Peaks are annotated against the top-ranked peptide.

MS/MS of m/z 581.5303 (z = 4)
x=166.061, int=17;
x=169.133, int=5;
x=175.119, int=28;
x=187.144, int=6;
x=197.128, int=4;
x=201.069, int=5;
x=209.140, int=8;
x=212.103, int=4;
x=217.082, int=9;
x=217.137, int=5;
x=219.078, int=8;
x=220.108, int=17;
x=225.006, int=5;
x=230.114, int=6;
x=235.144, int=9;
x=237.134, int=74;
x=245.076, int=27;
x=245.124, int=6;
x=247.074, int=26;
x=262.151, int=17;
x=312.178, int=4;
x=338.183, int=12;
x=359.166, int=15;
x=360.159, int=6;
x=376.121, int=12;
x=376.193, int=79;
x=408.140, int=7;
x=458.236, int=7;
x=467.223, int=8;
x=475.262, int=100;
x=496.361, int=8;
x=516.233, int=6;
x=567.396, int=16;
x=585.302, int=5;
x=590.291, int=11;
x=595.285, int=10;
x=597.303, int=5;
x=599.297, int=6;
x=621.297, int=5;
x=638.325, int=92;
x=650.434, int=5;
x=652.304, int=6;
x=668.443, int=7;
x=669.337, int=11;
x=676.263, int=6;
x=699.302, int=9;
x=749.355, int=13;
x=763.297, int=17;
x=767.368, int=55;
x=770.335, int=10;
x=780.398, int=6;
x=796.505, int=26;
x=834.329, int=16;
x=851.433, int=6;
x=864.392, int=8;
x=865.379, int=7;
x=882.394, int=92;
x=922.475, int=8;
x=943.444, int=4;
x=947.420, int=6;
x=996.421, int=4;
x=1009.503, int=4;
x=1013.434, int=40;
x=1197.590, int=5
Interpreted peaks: y_1 175.119, a_2 209.140, AAS-H2O internal 212.103, DE-CO internal 217.082, MD-CO internal 219.078, AAS internal 230.114, b_2 237.134, DE internal 245.076, y_2-NH3 245.124, MD internal 247.074, y_2 262.151, b_3 338.183, y_3-NH3 359.166, IMD internal 360.159, y_3 376.193, DEY internal 408.140, y_4-NH3 458.236, b_4 467.223, y_4 475.262, b_12-H2O++ 590.291, b_5 595.285, b_12++ 599.297, y_5-NH3 621.297, y_5 638.325, b_6 652.304, y_6-H2O 749.355, y_6 767.368, b_7 780.398, b_8 851.433, y_7-H2O 864.392, y_7 882.394, b_9 922.475, b_10 1009.503, y_8 1013.434, b_12 1197.590
Best match: VHTEQGKAASSTIMDEYVNSR [99%]
Chemical formula: C96H155N29O36S
Theoretical neutral mass: 2322.0910 Da
Precursor mass error: +0.5 ppm
Intensity explained: 76%
Backbone bonds with an ion: 18 of 20
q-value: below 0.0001
From protein: Uncharacterized protein (LtaPh_3634500, A0A640KUI5)
Position in protein: 122-142
Protein's organism: Leishmania tarentolae
Order not shown by the fragments: V1-H2, S11-T12

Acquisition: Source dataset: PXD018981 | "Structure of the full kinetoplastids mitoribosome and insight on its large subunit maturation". Organisms in this study: Leishmania tarentolae and Trypanosoma cruzi cruzi. Protease used: trypsin. Measured on Q Exactive (HCD).